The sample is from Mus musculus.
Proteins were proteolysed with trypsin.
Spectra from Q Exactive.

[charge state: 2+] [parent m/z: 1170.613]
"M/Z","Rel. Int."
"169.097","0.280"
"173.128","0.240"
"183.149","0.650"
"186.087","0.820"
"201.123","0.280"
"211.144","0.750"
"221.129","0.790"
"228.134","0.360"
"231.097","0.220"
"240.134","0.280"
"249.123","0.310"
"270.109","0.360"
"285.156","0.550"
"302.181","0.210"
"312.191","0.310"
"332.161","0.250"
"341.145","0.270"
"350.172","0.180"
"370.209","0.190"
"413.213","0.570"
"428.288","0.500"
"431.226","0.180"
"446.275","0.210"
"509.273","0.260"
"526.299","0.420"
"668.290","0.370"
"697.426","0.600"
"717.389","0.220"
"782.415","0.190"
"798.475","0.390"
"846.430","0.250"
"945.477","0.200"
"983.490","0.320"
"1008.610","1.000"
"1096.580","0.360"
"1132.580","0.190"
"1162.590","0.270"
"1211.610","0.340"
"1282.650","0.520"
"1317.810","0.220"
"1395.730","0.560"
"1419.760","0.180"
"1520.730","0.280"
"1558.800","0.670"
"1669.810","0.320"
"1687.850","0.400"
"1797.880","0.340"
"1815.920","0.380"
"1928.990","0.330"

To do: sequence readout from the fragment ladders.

The neutral mass is 2339.211 Da for the 2+ precursor at m/z 1170.613.

Reading from the C-terminal end, the y series starts at water plus a proton (19.018):
y ion 446.275: +427.257 = unidentified residues
y ion 717.389: +271.114 = a mass that would fit D + R
y ion 846.430: +129.041 = E
y ion 983.490: +137.060 = H
y ion 1096.580: +113.090 = L/I
y ion 1211.610: +115.030 = D
y ion 1282.650: +71.040 = A
y ion 1395.730: +113.080 = L/I
y ion 1558.800: +163.070 = Y
Subtracting the last y ion from MH+: 781.42 = unidentified residues

The b ions, taken from the N-terminus, build up from a proton (1.007):
b2 186.087: +185.080 = a mass that would fit A + N, or G + Q
b3 285.156: +99.069 = V
b4 413.213: +128.057 = Q
b5 526.299: +113.086 = L/I
b7 782.415: +256.116 = tentatively Q + Q
b8 945.477: +163.062 = Y

These steps get as far as (185.080 Da)VQL(256.116 Da)YLADLHE(271.114 Da)(427.257 Da), leaving the gaps open. I and L are not distinguished.

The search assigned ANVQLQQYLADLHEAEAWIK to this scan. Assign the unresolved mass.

AN accounts for the 185.080 gap (calc. 185.080).
QQ accounts for the 256.116 gap (calc. 256.117).
AEA accounts for the 271.114 gap (calc. 271.117).
WIK accounts for the 427.257 gap (calc. 427.258).
The whole peptide comes to 2339.191 Da, against 2339.211 measured.

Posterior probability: 90%
Explained peaks: b2 = 186.087, b3 = 285.156, int. QLQ = 370.209, b4 = 413.213, y3 = 446.275, b5-NH3 = 509.273, b5 = 526.299, y6 = 717.389, b7 = 782.415, y7 = 846.430, b8 = 945.477, y8 = 983.490, y9 = 1096.580, y10 = 1211.610, y11 = 1282.650, y12 = 1395.730, y13 = 1558.800, y14-NH3 = 1669.810, y15-NH3 = 1797.880